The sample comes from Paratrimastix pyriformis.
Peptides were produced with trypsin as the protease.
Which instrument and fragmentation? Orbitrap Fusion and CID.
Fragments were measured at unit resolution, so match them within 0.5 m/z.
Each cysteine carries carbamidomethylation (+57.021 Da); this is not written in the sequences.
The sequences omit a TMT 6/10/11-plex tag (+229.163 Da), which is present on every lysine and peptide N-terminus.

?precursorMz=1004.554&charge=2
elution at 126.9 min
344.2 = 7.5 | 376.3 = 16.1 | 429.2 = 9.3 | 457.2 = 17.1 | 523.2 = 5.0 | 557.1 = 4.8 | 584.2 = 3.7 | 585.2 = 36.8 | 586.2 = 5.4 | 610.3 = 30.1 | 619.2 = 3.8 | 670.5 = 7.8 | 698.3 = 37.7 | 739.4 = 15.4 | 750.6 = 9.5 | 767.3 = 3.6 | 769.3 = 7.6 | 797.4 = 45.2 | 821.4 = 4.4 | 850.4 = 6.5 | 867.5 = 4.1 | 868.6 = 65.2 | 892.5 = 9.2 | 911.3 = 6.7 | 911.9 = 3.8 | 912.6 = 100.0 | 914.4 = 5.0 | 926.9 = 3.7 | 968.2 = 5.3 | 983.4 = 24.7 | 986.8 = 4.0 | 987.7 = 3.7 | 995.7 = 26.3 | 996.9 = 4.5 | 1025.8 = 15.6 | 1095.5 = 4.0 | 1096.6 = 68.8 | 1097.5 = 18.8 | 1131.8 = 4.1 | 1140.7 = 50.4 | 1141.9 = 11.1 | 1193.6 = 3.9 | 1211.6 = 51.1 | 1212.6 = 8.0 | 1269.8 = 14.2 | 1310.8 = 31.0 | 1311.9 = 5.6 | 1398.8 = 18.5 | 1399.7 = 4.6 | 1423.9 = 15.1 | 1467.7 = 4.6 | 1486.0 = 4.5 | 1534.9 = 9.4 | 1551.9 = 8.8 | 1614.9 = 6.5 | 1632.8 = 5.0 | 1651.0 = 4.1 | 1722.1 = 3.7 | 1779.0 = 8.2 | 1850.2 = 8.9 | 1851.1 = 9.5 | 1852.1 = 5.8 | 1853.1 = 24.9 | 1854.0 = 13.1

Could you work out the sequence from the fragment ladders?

From precursor m/z 1004.554 and charge 2+, the neutral mass comes to 2007.093 Da.

y series, read from the C-terminus, beginning at water plus a proton (19.018):
y1 376.3: +357.3 = K(+229.16)
y2 523.2: +146.9 = F
y3 610.3: +87.1 = S
y4 739.4: +129.1 = E
y5 868.6: +129.2 = E
y6 983.4: +114.8 = D
y7 1096.6: +113.2 = L/I
y8 1211.6: +115.0 = D
y9 1310.8: +99.2 = V
y10 1423.9: +113.1 = L/I
y11 1551.9: +128.0 = Q
y13 1722.1: +170.2 = maybe A + V, or G + L/I; order not shown
From: last y ion; to: whole peptide (MH+); difference: 286.0 = G with the terminal +229.16

Here is the b series, read from the N-terminus and starting from a proton (1.007):
b(n) 344.2: +343.2 = possibly N, or G + G, after taking off the terminal +229.16
b(n) 457.2: +113.0 = L/I
b(n) 585.2: +128.0 = Q
b(n) 698.3: +113.1 = L/I
b(n) 797.4: +99.1 = V
b(n) 912.6: +115.2 = D
b(n) 1025.8: +113.2 = L/I
b(n) 1140.7: +114.9 = D
b(n) 1269.8: +129.1 = E
b(n) 1398.8: +129.0 = E
b(n) 1486.0: +87.2 = S
b(n) 1632.8: +146.8 = F
How far from the last b ion to MH+ minus water? 357.3 = K(+229.16)

Joining the ladders at b 344.2 and y 1722.1: 57.2 = G

Spectrum assigned to GGIQLVDIDEESFK (calc. 2007.093 Da). The masses do not tell L from I, so that choice is not read from the ladders.

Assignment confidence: 99%
Fragment matches: {"b2": 344.2, "y1": 376.3, "a3": 429.2, "b3": 457.2, "y2": 523.2, "b4": 585.2, "b4 isotope": 586.2, "y3": 610.3, "a5": 670.5, "b5": 698.3, "y4": 739.4, "a6": 769.3, "b6": 797.4, "y5-H2O": 850.4, "y5": 868.6, "b7": 912.6, "y6": 983.4, "parent-H2O++": 995.7, "b8": 1025.8, "y7": 1096.6, "y7 isotope": 1097.5, "b9": 1140.7, "y8-H2O": 1193.6, "y8": 1211.6, "y8 isotope": 1212.6, "b10": 1269.8, "y9": 1310.8, "y9 isotope": 1311.9, "b11": 1398.8, "b11 isotope": 1399.7, "y10": 1423.9, "b12-H2O": 1467.7, "b12": 1486.0, "y11-NH3": 1534.9, "y11": 1551.9, "b13-H2O": 1614.9, "b13": 1632.8, "y13": 1722.1}